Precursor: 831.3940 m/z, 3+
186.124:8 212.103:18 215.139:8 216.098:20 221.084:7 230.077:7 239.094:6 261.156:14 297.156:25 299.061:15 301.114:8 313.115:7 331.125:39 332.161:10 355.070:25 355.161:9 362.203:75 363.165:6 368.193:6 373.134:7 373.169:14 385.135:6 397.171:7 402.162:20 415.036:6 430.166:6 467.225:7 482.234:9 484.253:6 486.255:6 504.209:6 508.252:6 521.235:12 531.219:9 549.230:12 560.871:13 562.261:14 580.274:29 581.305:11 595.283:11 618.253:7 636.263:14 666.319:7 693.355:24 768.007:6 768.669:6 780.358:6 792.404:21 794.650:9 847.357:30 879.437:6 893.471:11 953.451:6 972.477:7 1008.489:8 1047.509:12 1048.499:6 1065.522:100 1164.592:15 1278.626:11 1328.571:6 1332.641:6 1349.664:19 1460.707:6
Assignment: TNDAFSPNPAQANVGDTVIW[Dioxidation]TNK, probability 90%
Mods: dioxidation on W20; Monoisotopic mass: 2491.1615 Da; Error: -0.6 ppm; Bond coverage: 15 of 22; Precursor neutral mass: 2491.160 Da; Order not fixed by the main ion series: T1-N2, P7-N8, P9-Q11, G15-D16, T17-V18, N22-K23
Fragment assignments: y(2) at 261.156, y(3) at 362.203, y(4) at 580.274, y(5) at 693.355, y(7) at 893.471, y(9) at 1065.522, y(10) at 1164.592, y(11) at 1278.626, y(12) at 1349.664, y(18)++ at 972.477, b(2) at 216.098, b(3) at 331.125, b(4) at 402.162, b(5) at 549.230, b(6) at 636.263, b(8) at 847.357, y(4)-H2O at 562.261, y(9)-H2O at 1047.509, y(9)-NH3 at 1048.499, y(12)-NH3 at 1332.641, y(13)-NH3 at 1460.707, b(3)-H2O at 313.115, b(4)-NH3 at 385.135, b(5)-H2O at 531.219, b(6)-H2O at 618.253, a(5) at 521.235, internal PN at 212.103, internal ND at 230.077, internal PAQ at 297.156, internal NDA at 301.114, internal IW[Dioxidation] at 332.161, internal PAQA at 368.193, internal VGDT at 373.169, internal PAQAN at 482.234, internal PNPAQ at 508.252, internal PAQANV at 581.305

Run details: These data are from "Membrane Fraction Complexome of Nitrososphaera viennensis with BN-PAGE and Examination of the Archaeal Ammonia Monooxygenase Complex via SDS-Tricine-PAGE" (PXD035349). Organism of origin: Nitrososphaera viennensis EN76. Experimental condition: strain: EN76; material: membrane fraction; medium: freshwater medium with ammonium chloride and pyruvate; setting: continuous bioreactor culture; extract: n-dodecyl-beta-D-maltoside solubilised membrane proteins, gel bands. Protein digestion was performed with trypsin. Measured on Q Exactive HF. Note that fragments of known charge are reported as if singly charged.